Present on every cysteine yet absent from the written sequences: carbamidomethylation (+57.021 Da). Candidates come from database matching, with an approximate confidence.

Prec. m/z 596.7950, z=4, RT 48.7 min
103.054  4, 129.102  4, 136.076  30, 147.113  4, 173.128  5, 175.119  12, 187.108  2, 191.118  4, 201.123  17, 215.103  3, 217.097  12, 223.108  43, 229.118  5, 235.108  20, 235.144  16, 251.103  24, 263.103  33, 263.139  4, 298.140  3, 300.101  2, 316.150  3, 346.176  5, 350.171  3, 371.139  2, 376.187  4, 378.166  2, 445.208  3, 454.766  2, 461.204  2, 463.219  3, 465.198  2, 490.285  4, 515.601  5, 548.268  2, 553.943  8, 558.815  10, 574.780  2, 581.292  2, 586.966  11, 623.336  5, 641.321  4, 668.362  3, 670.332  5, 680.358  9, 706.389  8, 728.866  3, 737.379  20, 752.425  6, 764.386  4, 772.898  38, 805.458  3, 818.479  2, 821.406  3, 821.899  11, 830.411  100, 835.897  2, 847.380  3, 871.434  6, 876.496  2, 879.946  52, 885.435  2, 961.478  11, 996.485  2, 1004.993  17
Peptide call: FDISYVDANNEHARPVMLHR
Confidence: almost certain, 99%
Chemical formula: C104H158N32O31S
Calculated monoisotopic mass: 2383.1491 Da
Error: +0.7 ppm
Explained intensity: 89%
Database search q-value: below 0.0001
From protein: Threonine--tRNA ligase (thrS, A0AA86AK85)
Location: 461-480
Neutral mass: 2383.151 Da
Order not fixed by the main ion series: F1-D2, P15-H19
Identified fragments:
y14^2+ 830.411
y15^2+ 879.946
int. SY-28 223.108
y13^2+ 772.898
b2 263.103
Y immonium 136.076
int. SY 251.103
a2 235.108
y12^2+ 737.379
y17^2+ 1004.993
int. IS 201.123
int. YV-28 235.144
y1 175.119
y14-17^2+ 821.899
y16^2+ 961.478
y15^3+ 586.966
y9^2+ 558.815
y11^2+ 680.358
y14^3+ 553.943
y15-17^2+ 871.434
y6 752.425
y10^2+ 623.336
int. IS-28 173.128
int. DI 229.118
y13^3+ 515.601
y17^3+ 670.332
y8^2+ 490.285
int. YV 263.139
y16^3+ 641.321
b3 376.187
y13-17^2+ 764.386
int. DIS-18 298.140
y12-17^2+ 728.866
int. DIS 316.150
int. VD 215.103
y14-18^2+ 821.406
b4-18 445.208
b4 463.219
int. SYV 350.171
int. YVD 378.166
y17-17^2+ 996.485
y7^2+ 454.766
int. VD-28 187.108
int. SYVD 465.198

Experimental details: Species in the dataset: Sulfurospirillum multivorans and Sulfurospirillum cavolei NBRC 109482. Protease: trypsin. For these measurements the instrument was Orbitrap Fusion and fragmentation was done by HCD.